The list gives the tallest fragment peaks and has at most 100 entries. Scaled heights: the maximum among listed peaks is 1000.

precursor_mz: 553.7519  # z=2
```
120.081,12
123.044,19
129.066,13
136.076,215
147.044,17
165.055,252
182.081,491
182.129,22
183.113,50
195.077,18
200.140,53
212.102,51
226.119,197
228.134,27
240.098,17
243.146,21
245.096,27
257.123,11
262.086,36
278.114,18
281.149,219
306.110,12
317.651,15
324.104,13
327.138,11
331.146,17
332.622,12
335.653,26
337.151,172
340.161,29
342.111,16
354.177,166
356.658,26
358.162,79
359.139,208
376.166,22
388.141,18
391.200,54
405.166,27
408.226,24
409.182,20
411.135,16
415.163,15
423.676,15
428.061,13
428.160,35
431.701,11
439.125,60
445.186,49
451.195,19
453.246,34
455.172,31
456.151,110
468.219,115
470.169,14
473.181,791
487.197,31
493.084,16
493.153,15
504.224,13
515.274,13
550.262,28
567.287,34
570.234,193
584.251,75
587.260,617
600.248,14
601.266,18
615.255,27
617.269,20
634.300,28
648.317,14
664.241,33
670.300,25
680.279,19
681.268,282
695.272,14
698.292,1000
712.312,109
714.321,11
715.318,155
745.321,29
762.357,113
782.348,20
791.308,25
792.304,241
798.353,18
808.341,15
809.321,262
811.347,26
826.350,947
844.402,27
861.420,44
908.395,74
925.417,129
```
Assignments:
y1 +Y 182.081
y2 +V 281.149
b2 +NP 212.102
b3 +M[Oxidation] 359.139
b4 +N 473.181
b5 +P 570.234
b6 +Q 698.292
b7 +Q 826.350
b8 +V 925.417
y3-H2O 391.200
b2-NH3 195.077
b3-NH3 342.111
b4-CH4SO 409.182
b4-H2O 455.172
b4-NH3 456.151
b6-H2O 680.279
b6-NH3 681.268
b7-CH4SO 762.357
b7-H2O 808.341
b7-NH3 809.321
b8-CH4SO 861.420
b8-NH3 908.395
a3 331.146
a4 445.186
a6 670.300
a7 798.353
internal-QV-CO 200.140
internal-PQ 226.119
internal-QV 228.134
internal-PM[Oxidation] 245.096
internal-QQ 257.123
internal-M[Oxidation]N 262.086
internal-NPQ 340.161
internal-PQQ 354.177
internal-PQQV 453.246
internal-NPQQ 468.219
internal-M[Oxidation]NPQ 487.197
internal-PM[Oxidation]NPQ 584.251
internal-PM[Oxidation]NPQQ 712.312
imm. Y 136.076
ID: NPM[Oxidation]NPQQVY (confidence 0.90) / PNM[Oxidation]NPQQVY (confidence 0.05)
The peaks leave doubt about the order of one residue pair.
Chemical formula: C47H71N13O16S
Calculated monoisotopic mass: 1105.4862 Da
Precursor error: +2.7 ppm
Matched intensity: 71%
Source protein: TGF-beta-activated kinase 1 and MAP3K7-binding protein 2 (TAB2, Q9NYJ8)
Taxon: Homo sapiens
Measured neutral mass: 1105.489 Da

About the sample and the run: In terms of species, the sample is from Homo sapiens. Recorded for this sample: strain: C1R.B*35:01; material: B-lymphoblastoid cells; genotype: transfected with HLA-B*35:01; treatment: uninfected; extract: HLA class I peptides immunopurified with W6/32 antibody; fraction: pool 2. The peptides were not produced by a protease digestion step. MS/MS acquired on Q Exactive.